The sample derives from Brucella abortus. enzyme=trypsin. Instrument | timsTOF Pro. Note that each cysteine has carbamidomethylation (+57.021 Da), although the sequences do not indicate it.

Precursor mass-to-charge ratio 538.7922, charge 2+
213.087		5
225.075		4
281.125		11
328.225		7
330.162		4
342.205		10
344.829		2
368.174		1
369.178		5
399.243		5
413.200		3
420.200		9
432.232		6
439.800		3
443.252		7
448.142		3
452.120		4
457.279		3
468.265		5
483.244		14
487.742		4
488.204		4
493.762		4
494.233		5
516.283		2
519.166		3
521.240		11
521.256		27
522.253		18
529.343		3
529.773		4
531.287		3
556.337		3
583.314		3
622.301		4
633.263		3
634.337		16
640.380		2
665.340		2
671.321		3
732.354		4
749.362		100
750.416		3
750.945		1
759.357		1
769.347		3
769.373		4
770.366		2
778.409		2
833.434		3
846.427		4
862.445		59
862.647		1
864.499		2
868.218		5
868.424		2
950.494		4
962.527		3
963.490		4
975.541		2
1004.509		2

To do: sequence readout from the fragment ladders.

The neutral mass is 1075.570 Da for the 2+ precursor at m/z 538.7922.

We read the y series from the C-terminus, starting from water plus a proton (19.018):
y ion 420.200: +401.182 = an unresolved gap
y ion 521.256: +101.056 = T
y ion 634.337: +113.081 = L/I
y ion 749.362: +115.025 = D
y ion 862.445: +113.083 = L/I
y ion 975.541: +113.096 = L/I
From the final y ion to the whole peptide (MH+): 101.04 = T

b-ion ladder, read starting at the N-terminus, from a single proton (1.007):
b ion 328.225: +327.218 = an unresolved gap
b ion 443.252: +115.027 = D
b ion 556.337: +113.085 = L/I

That gives TLLDLT[gap 401.182]; these steps do not settle the rest. Read L as L or I.

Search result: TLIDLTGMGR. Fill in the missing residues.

GMGR accounts for the 401.182 gap (calc. 401.185).
Its calculated mass is 1075.570 Da, and the precursor gives 1075.570.

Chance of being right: 99%
Explained peaks:
328.225 → b3
342.205 → internal LID
420.200 → y4
443.252 → b4
521.256 → y5
556.337 → b5
634.337 → y6
749.362 → y7
862.445 → y8
975.541 → y9